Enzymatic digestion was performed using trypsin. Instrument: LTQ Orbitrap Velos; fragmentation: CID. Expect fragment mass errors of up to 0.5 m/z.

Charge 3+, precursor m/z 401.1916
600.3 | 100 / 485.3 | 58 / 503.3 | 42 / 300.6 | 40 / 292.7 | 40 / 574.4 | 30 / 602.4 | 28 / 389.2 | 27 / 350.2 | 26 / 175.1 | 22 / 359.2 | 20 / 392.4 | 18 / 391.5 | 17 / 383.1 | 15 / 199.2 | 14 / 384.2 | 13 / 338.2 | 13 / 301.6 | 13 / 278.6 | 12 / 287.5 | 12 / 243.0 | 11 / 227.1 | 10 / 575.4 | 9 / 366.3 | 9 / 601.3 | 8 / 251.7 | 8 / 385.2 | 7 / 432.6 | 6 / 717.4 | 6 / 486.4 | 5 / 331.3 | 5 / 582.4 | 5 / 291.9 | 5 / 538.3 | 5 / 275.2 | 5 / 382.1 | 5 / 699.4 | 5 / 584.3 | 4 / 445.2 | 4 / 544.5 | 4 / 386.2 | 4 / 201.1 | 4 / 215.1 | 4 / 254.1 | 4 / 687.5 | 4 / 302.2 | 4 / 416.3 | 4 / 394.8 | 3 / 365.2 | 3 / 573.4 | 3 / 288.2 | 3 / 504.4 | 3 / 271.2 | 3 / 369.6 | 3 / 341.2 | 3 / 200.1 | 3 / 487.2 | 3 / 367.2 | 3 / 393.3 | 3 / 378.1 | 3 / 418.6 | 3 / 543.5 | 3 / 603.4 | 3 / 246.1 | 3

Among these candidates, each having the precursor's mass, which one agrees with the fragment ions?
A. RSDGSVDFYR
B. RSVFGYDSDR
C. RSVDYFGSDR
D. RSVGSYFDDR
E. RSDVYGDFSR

Answer: A
Matched fragment ions of the b and y series: 17 for A, 2 for B, 2 for C, 3 for D and 2 for E.

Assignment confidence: secure, 99%
Peak annotations: 175.1 = y1, 227.1 = b2-NH3, 292.7 = b6-H2O^2, 300.6 = y4^2, 338.2 = y2, 350.2 = y5^2 or b7-H2O^2, 359.2 = b3 or b7^2, 416.3 = b4, 485.3 = y3, 486.4 = y3 13C, 503.3 = b5, 504.4 = b5 13C, 584.3 = b6-H2O, 600.3 = y4, 601.3 = y4 13C, 602.4 = b6, 603.4 = b6 13C, 717.4 = b7